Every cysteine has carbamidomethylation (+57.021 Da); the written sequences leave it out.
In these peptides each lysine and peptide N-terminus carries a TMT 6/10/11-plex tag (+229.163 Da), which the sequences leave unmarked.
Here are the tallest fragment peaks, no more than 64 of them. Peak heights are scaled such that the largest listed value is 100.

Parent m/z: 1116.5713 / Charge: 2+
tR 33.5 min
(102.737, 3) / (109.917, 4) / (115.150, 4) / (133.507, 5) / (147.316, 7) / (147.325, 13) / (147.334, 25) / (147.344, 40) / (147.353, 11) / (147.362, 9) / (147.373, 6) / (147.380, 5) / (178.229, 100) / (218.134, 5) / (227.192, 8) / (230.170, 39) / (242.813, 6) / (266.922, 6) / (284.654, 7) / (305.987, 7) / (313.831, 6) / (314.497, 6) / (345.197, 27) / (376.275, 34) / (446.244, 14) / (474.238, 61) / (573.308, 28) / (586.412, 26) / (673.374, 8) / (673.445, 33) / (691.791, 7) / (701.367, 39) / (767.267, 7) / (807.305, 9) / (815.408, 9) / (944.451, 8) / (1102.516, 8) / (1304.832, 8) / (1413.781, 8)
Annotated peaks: 230.170 = tag ion; 345.197 = b1; 376.275 = y1; 446.244 = a2; 474.238 = b2; 573.308 = b3; 586.412 = y3; 673.374 = a4; 673.445 = y4; 701.367 = b4; 815.408 = b5; 944.451 = b6; 1102.516 = b8
Matches:
* DEVQNEGTAAEADSPLK, 0.99
Molecular formula: C88[13C]8H156N22[15N]2O36 | Cleavages seen: 10 of 16 | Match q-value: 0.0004 | Taxon: Rattus norvegicus | Residues whose order the peaks leave open: G7-T8, A9-D13, P15-L16

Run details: Origin (species): Rattus norvegicus. Heated tissue or blood lysates processed with modified SP3, trypsin digestion, TMT10 labelling; shotgun LC-MS/MS on Q Exactive and Orbitrap Fusion Lumos. The proteins were cleaved with trypsin. Spectra were acquired by HCD fragmentation.